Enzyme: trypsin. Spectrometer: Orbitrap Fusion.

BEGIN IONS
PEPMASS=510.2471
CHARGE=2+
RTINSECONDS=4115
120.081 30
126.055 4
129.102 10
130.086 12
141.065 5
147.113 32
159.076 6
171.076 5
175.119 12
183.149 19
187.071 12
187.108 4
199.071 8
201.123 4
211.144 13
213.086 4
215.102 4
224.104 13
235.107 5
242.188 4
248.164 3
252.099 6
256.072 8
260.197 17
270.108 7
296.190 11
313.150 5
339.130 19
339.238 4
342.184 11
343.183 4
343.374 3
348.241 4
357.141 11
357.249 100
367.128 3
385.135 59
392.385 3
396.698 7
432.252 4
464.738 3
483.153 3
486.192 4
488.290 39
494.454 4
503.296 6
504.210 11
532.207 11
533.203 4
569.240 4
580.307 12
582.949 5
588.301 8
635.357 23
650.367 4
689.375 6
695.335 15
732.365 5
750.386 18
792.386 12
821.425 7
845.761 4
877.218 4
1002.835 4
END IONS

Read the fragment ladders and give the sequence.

Neutral mass 1018.480 Da (precursor m/z 510.2471, 2+).

The y series is read from the C-terminus and starts from water plus a proton (19.018):
y1 147.113: +128.095 = K
y2 260.197: +113.084 = L/I
y3 357.249: +97.052 = P
y4 488.290: +131.041 = M
y5 635.357: +147.067 = F
y6 750.386: +115.029 = D
y7 821.425: +71.039 = A
Difference between MH+ and the last y ion: 198.06 = a gap that this step does not resolve

The b series is read from the N-terminus and starts from a proton (1.007):
b ion 199.071: +198.064 = a gap that this step does not resolve
b ion 270.108: +71.037 = A
b ion 385.135: +115.027 = D
b ion 532.207: +147.072 = F

These steps get as far as <198.064>ADFMPLK, leaving the gaps open. L stands for leucine or isoleucine, which have the same mass.

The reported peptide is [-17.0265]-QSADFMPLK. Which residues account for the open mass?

[-17.0265]-QS weighs 198.064, for the gap of 198.064.
Calculated mass 1018.479 Da; observed 1018.480 Da.

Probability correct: 99%
Interpreted peaks: imm F (120.08); y1-H2O (129.10); y1-NH3 (130.09); internal SA-H2O (141.07); y1 (147.11); internal SA (159.08); a2 (171.08); internal PL-CO (183.15); internal AD (187.07); b2 (199.07); internal PL (211.14); y2-H2O (242.19); b3-H2O (252.10); y2 (260.20); b3 (270.11); y3-H2O (339.24); internal MPL (342.18); a4 (357.14); y3 (357.25); b4-H2O (367.13); b4 (385.14); y4 (488.29); a5 (504.21); b5 (532.21); y5 (635.36); y6 (750.39); y7 (821.43)